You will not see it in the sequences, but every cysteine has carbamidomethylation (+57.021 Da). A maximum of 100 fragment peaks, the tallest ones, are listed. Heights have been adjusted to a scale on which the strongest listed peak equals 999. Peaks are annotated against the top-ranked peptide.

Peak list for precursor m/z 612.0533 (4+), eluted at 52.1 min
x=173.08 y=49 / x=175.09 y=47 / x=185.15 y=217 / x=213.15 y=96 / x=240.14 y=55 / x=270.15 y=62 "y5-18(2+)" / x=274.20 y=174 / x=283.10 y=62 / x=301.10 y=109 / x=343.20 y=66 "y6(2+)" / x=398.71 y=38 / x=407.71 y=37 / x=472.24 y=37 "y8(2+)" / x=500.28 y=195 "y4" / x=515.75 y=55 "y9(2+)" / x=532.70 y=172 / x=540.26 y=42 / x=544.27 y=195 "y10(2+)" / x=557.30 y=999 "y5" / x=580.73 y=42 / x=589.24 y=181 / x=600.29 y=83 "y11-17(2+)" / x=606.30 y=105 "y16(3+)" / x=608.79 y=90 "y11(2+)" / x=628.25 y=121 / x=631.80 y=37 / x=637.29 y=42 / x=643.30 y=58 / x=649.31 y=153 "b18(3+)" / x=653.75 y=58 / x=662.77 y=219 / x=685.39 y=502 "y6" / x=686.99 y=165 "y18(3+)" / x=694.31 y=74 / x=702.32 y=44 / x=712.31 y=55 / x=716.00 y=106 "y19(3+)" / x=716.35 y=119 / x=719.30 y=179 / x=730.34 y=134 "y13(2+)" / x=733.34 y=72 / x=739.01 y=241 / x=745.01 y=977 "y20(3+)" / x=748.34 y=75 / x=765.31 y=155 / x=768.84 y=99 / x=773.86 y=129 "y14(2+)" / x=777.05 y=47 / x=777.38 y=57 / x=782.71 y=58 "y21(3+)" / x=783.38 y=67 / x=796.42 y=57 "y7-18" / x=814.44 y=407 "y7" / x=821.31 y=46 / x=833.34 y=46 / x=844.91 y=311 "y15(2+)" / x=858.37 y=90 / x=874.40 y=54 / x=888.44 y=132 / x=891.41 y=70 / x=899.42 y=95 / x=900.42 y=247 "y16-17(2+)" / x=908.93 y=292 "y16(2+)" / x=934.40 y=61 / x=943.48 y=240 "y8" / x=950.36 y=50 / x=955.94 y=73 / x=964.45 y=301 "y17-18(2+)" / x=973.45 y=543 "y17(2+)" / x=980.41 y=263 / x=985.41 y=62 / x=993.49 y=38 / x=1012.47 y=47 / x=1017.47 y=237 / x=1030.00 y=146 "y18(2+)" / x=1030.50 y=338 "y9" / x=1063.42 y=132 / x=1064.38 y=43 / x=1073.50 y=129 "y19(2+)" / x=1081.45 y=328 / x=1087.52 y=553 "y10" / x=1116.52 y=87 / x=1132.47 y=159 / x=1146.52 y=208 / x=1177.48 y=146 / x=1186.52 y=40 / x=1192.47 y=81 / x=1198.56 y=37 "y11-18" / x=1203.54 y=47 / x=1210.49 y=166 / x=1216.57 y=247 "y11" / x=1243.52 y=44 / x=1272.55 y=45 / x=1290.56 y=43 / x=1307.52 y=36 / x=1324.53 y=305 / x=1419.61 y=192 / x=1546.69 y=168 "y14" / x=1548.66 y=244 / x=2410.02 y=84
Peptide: VLSSIEQK(+14.02)SNEEGSEEKGPEVR - fairly high
Elemental formula: C101H169N29O41 | Calculated monoisotopic mass: 2444.2031 Da | Mass error: -7.8 ppm | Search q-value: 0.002 | Neutral mass: 2444.184 Da

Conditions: The sample comes from Homo sapiens. The digest was prepared with trypsin. MS/MS acquired on LTQ Orbitrap.